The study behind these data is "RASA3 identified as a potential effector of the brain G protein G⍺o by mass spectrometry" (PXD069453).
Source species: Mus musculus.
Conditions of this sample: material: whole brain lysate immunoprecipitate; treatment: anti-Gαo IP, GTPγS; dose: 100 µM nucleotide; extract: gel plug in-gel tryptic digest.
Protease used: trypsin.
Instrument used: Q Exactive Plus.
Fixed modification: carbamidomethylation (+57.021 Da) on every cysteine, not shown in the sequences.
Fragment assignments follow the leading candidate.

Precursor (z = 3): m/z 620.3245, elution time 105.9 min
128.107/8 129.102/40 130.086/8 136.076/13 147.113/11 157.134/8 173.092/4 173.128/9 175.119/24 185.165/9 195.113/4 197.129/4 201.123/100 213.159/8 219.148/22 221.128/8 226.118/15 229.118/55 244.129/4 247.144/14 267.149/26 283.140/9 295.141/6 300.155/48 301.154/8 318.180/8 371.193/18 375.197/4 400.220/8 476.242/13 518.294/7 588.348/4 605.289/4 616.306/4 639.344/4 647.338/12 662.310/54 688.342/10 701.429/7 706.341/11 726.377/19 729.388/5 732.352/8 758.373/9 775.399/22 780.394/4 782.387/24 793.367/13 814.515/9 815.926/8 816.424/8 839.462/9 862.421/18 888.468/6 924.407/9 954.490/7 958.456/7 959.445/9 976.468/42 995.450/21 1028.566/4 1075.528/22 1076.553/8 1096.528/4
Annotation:
y1 +R 175.12
y3 +AQ(deam) 375.20
y4 +T 476.24
y5 +E 605.29
y6 +G 662.31
y7 +L 775.40
y8 +S 862.42
y9 +N 976.47
y10 +V 1075.53
y13²⁺ +GDK 688.34
y15²⁺ +AL 780.39
y16²⁺ +A 815.93
b2 +DL 229.12
b3 +A 300.16
b4 +A 371.19
y7-NH3 758.37
y9-H2O 958.46
y9-NH3 959.45
a2 201.12
TA internal 173.09
DK internal 244.13
GDKV internal 400.22
y16²⁺+i 816.42
Top candidate: DLAALGDKVNSLGETAQ(deam)R, probability 0.98
Molecular formula: C77H131N23O30 | Monoisotopic mass: 1857.9432 Da | Precursor error: +4.5 ppm | Explained intensity: 53% | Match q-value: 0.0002 | Observed mass: 1857.952 Da | Residues whose order the peaks leave open: D1-L2, G6-K8, A16-Q17